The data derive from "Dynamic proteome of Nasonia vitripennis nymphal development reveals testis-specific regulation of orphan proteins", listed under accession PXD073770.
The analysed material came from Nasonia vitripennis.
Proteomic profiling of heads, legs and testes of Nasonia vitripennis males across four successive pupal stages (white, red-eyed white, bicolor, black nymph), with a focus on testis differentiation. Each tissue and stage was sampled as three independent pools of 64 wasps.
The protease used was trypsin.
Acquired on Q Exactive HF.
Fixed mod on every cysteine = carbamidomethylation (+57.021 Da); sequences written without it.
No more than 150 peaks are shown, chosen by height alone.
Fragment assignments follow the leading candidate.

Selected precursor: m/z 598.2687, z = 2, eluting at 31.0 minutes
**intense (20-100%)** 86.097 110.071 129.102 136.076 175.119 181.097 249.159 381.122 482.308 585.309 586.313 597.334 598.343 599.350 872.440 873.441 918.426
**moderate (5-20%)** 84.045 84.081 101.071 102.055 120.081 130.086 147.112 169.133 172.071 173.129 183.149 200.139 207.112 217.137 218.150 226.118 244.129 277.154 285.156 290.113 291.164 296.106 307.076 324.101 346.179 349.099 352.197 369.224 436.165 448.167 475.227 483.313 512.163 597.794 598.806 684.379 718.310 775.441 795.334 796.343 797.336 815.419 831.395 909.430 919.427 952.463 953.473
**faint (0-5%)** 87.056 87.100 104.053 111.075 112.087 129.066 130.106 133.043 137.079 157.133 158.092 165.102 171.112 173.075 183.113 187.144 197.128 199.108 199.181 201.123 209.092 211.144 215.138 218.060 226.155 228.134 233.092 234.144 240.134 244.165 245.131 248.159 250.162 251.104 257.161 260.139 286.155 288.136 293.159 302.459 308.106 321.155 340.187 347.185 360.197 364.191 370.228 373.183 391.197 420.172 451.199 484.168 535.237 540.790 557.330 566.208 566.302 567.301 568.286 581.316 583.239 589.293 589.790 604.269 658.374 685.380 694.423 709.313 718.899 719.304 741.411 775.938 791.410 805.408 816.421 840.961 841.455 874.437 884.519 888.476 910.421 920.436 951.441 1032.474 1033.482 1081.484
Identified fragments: y1 +R = 175.119, y4 +GAG = 360.197, y6 +PQ = 585.309, y6++ = 293.159, y7 +V = 684.379, y8 +M = 815.419, y9 +G = 872.440, y10 +C = 1032.474, b2 +YC = 324.101, b3 +G = 381.122, b4 +M = 512.163, y1-NH3 = 158.092, y6-NH3 = 568.286, a2 = 296.106, a4 = 484.168, GMV internal = 288.136, CGM internal = 349.099, CGMV internal = 448.167, imm(Q-NH3) = 84.045, imm(Q) = 101.071, imm(M) = 104.053, imm(R-NH3) = 112.087, imm(C(cam)) = 133.043, imm(Y) = 136.076, imm(Y) isotope = 137.079, y6 isotope = 586.313, y7 isotope = 685.380, y8 isotope = 816.421, y9 isotope = 873.441, y10 isotope = 1033.482
Candidate sequences: {"YCGMVPQGAGR": "confident"}
Chemical formula: C49H78N16O15S2
Share of listed intensity explained: 28%
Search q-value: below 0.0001
Protein match: Golgi apparatus protein 1 (A0A7M7H793)
Taxon: Nasonia vitripennis
Measured neutral mass: 1194.523 Da
Residues the ladder does not order: P6-Q7, G8-G10